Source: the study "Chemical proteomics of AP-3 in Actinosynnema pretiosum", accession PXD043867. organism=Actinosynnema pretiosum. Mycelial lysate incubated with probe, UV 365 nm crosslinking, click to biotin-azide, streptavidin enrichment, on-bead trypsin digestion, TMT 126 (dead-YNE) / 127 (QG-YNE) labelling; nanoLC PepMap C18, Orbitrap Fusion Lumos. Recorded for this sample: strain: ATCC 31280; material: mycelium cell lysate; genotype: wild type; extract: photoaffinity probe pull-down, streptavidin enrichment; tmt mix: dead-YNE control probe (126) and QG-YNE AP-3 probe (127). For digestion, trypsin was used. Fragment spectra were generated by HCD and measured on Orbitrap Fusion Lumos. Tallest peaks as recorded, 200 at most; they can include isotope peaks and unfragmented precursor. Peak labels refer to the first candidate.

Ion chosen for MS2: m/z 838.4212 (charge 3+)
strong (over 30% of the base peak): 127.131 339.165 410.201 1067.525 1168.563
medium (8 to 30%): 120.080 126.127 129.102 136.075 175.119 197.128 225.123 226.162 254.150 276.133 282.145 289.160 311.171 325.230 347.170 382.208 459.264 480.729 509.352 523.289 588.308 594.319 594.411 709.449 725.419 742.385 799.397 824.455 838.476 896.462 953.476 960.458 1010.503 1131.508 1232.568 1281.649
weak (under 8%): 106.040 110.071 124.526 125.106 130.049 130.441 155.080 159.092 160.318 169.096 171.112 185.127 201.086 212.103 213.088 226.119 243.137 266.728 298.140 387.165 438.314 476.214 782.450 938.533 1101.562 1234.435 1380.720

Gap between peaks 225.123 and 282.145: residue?
The observed gap, 57.022, agrees with the residue mass of glycine (G), 57.021.

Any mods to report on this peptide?
Yes, report cyclisation to pyroglutamate on the N-terminus and oxidation on M22.

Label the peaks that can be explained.
175.119 is y1 +R, 289.160 is y2 +N, 459.264 is y4 +AV, 588.308 is y5 +E, 960.458 is y9, 480.729 is y9++, 1131.508 is y12 +GGG, 1232.568 is y13 +T, 225.123 is b2 +(pyro)-QL, 282.145 is b3 +G, 339.165 is b4 +G, 410.201 is b5 +A, 523.289 is b6 +L, 594.319 is b7 +A, 742.385 is y7-CH4SO, 799.397 is y8-CH4SO, 896.462 is y9-CH4SO, 953.476 is y10-CH4SO, 1010.503 is y11-CH4SO, 1067.525 is y12-CH4SO, 1168.563 is y13-CH4SO, 1281.649 is y14-CH4SO, 1380.720 is y15-CH4SO, 197.128 is a2, 254.150 is a3, 311.171 is a4, 382.208 is a5, 155.080 is int(GP), 171.112 is int(LG), 185.127 is int(AL), 201.086 is int(AE), 212.103 is int(GGP), 226.119 is int(PGA), 276.133 is int(AGF), 347.170 is int(AGFA), 120.080 is imm F

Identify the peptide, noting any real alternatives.
(pyro)-QLGGALAEAGFAVITGGGPGAM(ox)EAVNR, probability 98%

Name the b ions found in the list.
b2, b3, b4, b5, b6 and b7.